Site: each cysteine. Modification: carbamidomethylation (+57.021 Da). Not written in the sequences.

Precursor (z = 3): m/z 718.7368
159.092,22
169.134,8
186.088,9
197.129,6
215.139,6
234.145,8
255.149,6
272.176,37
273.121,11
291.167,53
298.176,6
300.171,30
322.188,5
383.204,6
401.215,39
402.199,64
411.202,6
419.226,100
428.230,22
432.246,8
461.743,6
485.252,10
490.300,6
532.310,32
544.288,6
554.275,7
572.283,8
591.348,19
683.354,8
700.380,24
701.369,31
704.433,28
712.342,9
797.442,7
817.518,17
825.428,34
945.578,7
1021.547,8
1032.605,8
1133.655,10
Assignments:
- y4, 490.300
- y5, 591.348
- y6, 704.433
- y7, 817.518
- y8, 945.578
- y9, 1032.605
- y10, 1133.655
- b3, 322.188
- b7, 712.342
- b8, 825.428
- b9++, 461.743
- b10, 1021.547
- PVT internal, 298.176
Suggested sequence: ALHFEGGLPVTSQLLTTITR [near certain]
Mods: none
Formula: C97H160N26O29
Precursor mass error: +1.9 ppm
Explained intensity: 22%
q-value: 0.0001
Protein match: Dolichyl-diphosphooligosaccharide--protein glycosyltransferase subunit 2 (A0A8R2AKK8)
Protein's organism: Bombyx mori
Residues the ladder does not order: A1-H3, F4-G7, T17-R20

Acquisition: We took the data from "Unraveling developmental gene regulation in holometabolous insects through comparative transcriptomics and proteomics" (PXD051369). The sample was sourced from Bombyx mori. Peptides were generated by digestion with trypsin. Measured on Orbitrap Exploris 480 (HCD).